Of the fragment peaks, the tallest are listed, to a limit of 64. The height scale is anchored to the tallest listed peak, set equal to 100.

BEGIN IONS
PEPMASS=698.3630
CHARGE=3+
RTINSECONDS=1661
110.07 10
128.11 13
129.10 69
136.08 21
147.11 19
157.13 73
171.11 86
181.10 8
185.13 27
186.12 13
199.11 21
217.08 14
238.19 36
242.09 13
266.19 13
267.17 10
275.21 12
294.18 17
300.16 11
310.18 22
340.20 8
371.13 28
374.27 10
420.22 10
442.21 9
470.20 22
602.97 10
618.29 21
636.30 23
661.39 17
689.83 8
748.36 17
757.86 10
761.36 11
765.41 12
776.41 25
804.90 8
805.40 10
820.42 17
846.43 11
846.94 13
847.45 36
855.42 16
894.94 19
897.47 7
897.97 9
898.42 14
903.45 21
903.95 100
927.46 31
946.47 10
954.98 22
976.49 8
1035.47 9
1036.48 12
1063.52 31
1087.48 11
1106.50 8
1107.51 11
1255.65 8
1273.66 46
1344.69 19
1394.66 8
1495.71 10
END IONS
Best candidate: AIDTYGKAPISEADATDVKK
Confidence: 99%
Next best: none
PTMs: none
Molecular formula: C91H149N23O33
Intensity explained: 42%
Order not fixed by the main ion series: A1-I2, G6-K7, P9-I10, A15-D17
Ion assignments: {"147.11": "y1", "275.21": "y2", "374.27": "y3", "661.39": "y6", "776.41": "y7", "847.45": "y8", "976.49": "y9", "1063.52": "y10", "1273.66": "y12", "1344.69": "y13", "765.41": "y15(2+)", "846.94": "y16(2+)", "897.47": "y17(2+)", "954.98": "y18(2+)", "185.13": "b2", "300.16": "b3", "820.42": "b8", "129.10": "y1-H2O", "1255.65": "y12-H2O", "946.47": "y18-NH3(2+)", "157.13": "a2", "420.22": "int(YGKA)", "136.08": "imm Y", "897.97": "y17(2+) M+1"}

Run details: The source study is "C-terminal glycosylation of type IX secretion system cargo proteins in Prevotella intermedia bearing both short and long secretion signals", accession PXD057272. The sample was obtained from Prevotella intermedia ATCC 25611 = DSM 20706. The sample: strain: ATCC 25611; medium: brain-heart infusion and tryptic soy broth with hemin, vitamin K and cysteine; time: 24 h growth. Digestion protease: trypsin. For these measurements the instrument was Orbitrap Fusion Lumos.